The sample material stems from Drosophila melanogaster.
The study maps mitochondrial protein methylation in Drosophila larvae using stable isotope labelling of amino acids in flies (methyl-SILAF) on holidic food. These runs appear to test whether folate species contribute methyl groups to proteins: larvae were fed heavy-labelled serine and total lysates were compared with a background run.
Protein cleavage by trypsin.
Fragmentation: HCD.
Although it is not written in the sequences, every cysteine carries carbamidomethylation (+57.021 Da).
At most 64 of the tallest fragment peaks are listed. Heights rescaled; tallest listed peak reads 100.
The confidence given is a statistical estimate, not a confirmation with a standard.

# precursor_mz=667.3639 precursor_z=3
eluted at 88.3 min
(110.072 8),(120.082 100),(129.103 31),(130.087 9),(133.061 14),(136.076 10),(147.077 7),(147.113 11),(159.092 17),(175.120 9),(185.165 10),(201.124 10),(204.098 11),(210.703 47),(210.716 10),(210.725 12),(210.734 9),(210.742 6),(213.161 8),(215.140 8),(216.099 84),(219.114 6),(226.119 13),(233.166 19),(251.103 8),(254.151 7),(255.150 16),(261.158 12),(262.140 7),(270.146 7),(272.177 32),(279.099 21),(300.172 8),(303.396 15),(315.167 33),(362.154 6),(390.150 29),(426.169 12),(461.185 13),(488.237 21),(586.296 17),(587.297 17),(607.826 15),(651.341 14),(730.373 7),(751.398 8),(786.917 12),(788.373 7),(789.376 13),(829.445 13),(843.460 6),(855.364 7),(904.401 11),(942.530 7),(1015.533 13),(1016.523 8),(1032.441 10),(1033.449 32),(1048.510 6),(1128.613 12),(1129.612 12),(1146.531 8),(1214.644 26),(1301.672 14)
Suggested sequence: TNVLASISPQQEKETLNK (0.90)
Formula: C85H146N24O31 | Cleavages seen: 8 of 17 | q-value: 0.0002 | Organism: Drosophila melanogaster | Peptide ends: one end was not made by the enzyme | Stretches of unproven order: T1-N2, S6-I7, P9-L16
Fragment matches:
  216.10 b2
  315.17 b3
  129.10 y1-H2O
  1214.64 y10
  488.24 int(EKET)
  607.83 y10++
  1301.67 y11
  651.34 y11++
  261.16 y2
  786.92 y14++
  147.11 y1
  130.09 y1-NH3
  751.40 y13++
  843.46 y15++